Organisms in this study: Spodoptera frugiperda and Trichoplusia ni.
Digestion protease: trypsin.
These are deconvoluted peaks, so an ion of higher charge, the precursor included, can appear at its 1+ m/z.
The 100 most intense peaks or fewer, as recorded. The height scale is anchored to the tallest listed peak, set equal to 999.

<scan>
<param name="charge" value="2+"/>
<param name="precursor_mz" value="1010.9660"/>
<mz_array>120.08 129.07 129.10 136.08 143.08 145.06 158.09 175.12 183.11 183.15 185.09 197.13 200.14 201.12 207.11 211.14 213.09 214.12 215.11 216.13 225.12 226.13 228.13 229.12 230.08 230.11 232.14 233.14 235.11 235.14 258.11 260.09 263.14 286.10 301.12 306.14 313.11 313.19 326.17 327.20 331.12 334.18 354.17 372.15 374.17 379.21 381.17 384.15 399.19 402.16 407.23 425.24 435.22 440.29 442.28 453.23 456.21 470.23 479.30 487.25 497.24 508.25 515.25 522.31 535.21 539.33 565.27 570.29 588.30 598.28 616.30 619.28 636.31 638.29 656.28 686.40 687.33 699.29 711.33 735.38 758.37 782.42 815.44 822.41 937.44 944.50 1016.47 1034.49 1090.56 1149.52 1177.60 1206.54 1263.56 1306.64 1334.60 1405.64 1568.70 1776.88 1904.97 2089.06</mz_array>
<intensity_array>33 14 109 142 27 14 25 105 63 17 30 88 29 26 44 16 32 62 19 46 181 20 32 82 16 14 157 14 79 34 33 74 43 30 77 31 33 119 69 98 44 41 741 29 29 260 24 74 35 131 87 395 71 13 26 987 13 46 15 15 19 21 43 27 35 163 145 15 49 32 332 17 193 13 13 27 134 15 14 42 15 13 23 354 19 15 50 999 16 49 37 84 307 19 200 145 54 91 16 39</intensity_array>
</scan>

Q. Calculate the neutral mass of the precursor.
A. 2019.917 Da; that is (m/z − 1.00728) times 2.

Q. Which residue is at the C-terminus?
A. Arginine (R).

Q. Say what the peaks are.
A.
Imm-F 120.08
internal-AG 129.07
Imm-Y 136.08
internal-AA 143.08
y1-NH3+ 158.09
y1+ 175.12
internal-DP-CO 185.09
a2+ 197.13
internal-EV-CO 201.12
b2-H2O+ 207.11
internal-DP 213.09
y2-NH3+ 215.11
b2+ 225.12
b2+ isotope 226.13
internal-VAG 228.13
internal-EV 229.12
internal-GGD 230.08
y2+ 232.14
y2+ isotope 233.14
internal-YA 235.11
internal-VY-CO 235.14
internal-AGE 258.11
internal-VY 263.14
internal-AGGD 301.12
internal-YAA 306.14
a3+ 326.17
internal-VYA 334.18
b3+ 354.17
y3+ 379.21
internal-PDSV 399.19
a4+ 425.24
b4-H2O+ 435.22
b4+ 453.23
internal-PDSVA 470.23
y4+ 508.25
y5+ 565.27
a5+ 588.30
b5-H2O+ 598.28
b5+ 616.30
y6-NH3+ 619.28
y6+ 636.31
y7+ 735.38
b7+ 758.37
y8+ 822.41
y9+ 937.44
y10-H2O+ 1016.47
y10+ 1034.49
y11+ 1149.52
y12+ 1206.54
y13+ 1263.56
y14+ 1334.60
y15+ 1405.64
y16+ 1568.70

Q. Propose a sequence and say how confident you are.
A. (pyro)-QLEVYAAGGDPDSVAGEFGR
Match confidence: 99%

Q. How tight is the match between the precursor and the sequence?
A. Calc. m/z 1010.9660, error 0.0 ppm.

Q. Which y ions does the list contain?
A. y1, y2, y3, y4, y5, y6, y7, y8, y9, y10, y11, y12, y13, y14, y15 and y16.

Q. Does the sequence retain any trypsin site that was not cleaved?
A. No missed sites.

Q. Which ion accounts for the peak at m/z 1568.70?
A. Identity of m/z 1568.70: y16+ - the last 16 residues (YAAGGDPDSVAGEFGR), charge 1+.